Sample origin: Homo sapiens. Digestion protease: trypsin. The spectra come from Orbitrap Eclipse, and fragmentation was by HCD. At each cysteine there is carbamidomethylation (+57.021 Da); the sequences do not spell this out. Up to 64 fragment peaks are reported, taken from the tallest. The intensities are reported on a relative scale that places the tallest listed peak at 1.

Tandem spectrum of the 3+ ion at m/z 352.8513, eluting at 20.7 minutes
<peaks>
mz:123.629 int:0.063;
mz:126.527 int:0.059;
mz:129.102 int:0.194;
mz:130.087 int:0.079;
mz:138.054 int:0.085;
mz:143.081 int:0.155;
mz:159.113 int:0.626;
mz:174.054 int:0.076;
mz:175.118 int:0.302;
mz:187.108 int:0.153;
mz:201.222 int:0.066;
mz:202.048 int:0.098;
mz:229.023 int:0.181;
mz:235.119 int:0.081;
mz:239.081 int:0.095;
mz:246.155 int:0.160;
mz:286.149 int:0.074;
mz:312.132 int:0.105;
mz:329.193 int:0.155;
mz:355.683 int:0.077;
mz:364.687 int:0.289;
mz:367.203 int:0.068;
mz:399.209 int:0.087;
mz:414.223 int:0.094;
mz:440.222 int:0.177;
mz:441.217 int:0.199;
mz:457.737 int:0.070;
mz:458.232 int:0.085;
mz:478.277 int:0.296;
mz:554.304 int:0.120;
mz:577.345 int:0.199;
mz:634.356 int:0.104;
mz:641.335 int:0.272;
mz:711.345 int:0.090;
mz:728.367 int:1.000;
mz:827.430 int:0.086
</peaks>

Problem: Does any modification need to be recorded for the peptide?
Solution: No modification to report.

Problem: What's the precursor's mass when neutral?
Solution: 1055.532 Da, i.e. (m/z − 1.00728) × 3.

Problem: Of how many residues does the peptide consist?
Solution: It contains 10 residues.

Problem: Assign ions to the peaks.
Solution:
143.081  b2
159.113  int. SV-CO
175.118  y1
187.108  int. SV
286.149  y2-H2O
355.683  y6-H2O 2+
364.687  y6 2+
414.223  y7 2+
441.217  y3
457.737  y8 2+
554.304  y4
641.335  y5
711.345  y6-NH3
728.367  y6
827.430  y7

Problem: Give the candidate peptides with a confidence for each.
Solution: AASVSSLHER
Conf.: secure
Other candidates: none found